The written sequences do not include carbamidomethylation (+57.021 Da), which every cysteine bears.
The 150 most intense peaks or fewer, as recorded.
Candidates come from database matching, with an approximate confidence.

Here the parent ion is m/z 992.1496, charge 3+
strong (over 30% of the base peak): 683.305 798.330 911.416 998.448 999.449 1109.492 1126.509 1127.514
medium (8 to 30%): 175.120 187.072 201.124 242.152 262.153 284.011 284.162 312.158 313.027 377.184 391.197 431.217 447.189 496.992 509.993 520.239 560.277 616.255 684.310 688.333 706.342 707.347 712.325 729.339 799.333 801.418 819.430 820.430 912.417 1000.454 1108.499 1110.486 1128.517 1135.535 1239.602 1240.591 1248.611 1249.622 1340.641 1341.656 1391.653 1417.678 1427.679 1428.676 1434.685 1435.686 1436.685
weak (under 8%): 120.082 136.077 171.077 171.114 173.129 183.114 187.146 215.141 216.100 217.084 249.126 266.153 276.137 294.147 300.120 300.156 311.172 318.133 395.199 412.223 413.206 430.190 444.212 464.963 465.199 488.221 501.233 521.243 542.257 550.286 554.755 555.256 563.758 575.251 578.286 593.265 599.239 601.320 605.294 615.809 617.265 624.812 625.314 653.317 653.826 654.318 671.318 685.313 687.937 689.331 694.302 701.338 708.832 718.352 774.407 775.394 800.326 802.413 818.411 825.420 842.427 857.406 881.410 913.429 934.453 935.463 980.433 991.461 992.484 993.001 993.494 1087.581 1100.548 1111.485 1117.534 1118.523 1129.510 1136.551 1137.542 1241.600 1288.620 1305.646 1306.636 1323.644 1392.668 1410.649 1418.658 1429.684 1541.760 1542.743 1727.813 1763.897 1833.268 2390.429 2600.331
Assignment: ISETFQLDSNLGEISTLQSLDYEESR, high
Elemental formula: C127H200N32O50 | Monoisotopic mass: 2973.4091 Da | Error: +6.0 ppm | Matched intensity: 73% | Source protein: Protocadherin gamma-A5 (PCDHGA5, Q9Y5G8) | Position in protein: 288-313 | Taxon: Homo sapiens | Precursor neutral mass: 2973.427 Da | Residues whose order the peaks leave open: I1-S2, E3-T4, S9-N10
Ion assignments:
| m/z | ion |
|---|---|
| 175.120 | y1 |
| 262.153 | y2 |
| 391.197 | y3 |
| 520.239 | y4 |
| 683.305 | y5 |
| 798.330 | y6 |
| 911.416 | y7 |
| 998.448 | y8 |
| 1126.509 | y9 |
| 563.758 | y9^2+ |
| 1239.602 | y10 |
| 1340.641 | y11 |
| 1427.679 | y12 |
| 201.124 | b2 |
| 431.217 | b4 |
| 578.286 | b5 |
| 706.342 | b6 |
| 819.430 | b7 |
| 934.453 | b8 |
| 1135.535 | b10 |
| 1248.611 | b11 |
| 1305.646 | b12 |
| 1434.685 | b13 |
| 980.433 | y8-H2O |
| 1108.499 | y9-H2O |
| 554.755 | y9-H2O^2+ |
| 1410.649 | y12-NH3 |
| 183.114 | b2-H2O |
| 312.158 | b3-H2O |
| 413.206 | b4-H2O |
| 560.277 | b5-H2O |
| 688.333 | b6-H2O |
| 801.418 | b7-H2O |
| 1288.620 | b12-NH3 |
| 173.129 | a2 |
| 171.114 | int LG |
| 187.072 | int GE |
| 187.146 | int TL-CO |
| 215.141 | int TL |
| 216.100 | int QS |
| 217.084 | int SE |
| 242.152 | int QL |
| 249.126 | int TF |
| 276.137 | int FQ |
| 300.120 | int SET-H2O |
| 300.156 | int LGE |
| 318.133 | int SET |
| 377.184 | int TFQ |
| 444.212 | int QLDS |
| 465.199 | int SETF |
| 120.082 | F immonium |
| 136.077 | Y immonium |
| 521.243 | y4 isotope |
| 555.256 | y9-H2O^2+ isotope |
| 684.310 | y5 isotope |
| 685.313 | y5 2nd isotope |
| 689.331 | b6-H2O isotope |
| 707.347 | b6 isotope |
| 799.333 | y6 isotope |
| 820.430 | b7 isotope |
| 912.417 | y7 isotope |
| 935.463 | b8 isotope |
| 999.449 | y8 isotope |
| 1000.454 | y8 2nd isotope |
| 1127.514 | y9 isotope |
| 1128.517 | y9 2nd isotope |
| 1249.622 | b11 isotope |
| 1341.656 | y11 isotope |
| 1428.676 | y12 isotope |
| 1429.684 | y12 2nd isotope |
| 1435.686 | b13 isotope |
| 1436.685 | b13 2nd isotope |

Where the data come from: Sample organism: Homo sapiens. Digestion was done with trypsin. Fragmented by HCD.